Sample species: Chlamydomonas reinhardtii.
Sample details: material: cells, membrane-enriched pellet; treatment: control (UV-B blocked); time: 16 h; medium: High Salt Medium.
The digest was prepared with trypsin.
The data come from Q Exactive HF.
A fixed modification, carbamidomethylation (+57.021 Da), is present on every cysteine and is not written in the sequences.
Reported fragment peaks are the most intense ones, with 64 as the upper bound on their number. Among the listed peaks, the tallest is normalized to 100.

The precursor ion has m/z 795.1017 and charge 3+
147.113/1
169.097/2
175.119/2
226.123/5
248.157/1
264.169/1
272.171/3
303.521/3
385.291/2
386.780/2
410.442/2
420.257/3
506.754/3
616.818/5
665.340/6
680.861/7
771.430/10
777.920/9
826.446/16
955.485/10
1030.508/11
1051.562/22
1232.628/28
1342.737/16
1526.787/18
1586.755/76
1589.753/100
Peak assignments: 169.097 b2, 175.119 y1, 264.169 b3-H2O, 420.257 internal-PPPK, 616.818 y12++, 680.861 y13++, 777.920 y15++, 826.446 y16++, 1051.562 y20++, 1232.628 y12, 1342.737 y13-H2O
ID: APLPPQQPPPKPSNYAQAAAALR
Assignment confidence: 0.90
Mass error: +1.0 ppm; Matched intensity: 30%; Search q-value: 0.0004; Taxon: Chlamydomonas reinhardtii; Precursor neutral mass: 2382.283 Da; Residues the ladder does not order: A1-P2, P4-Q7, P12-L22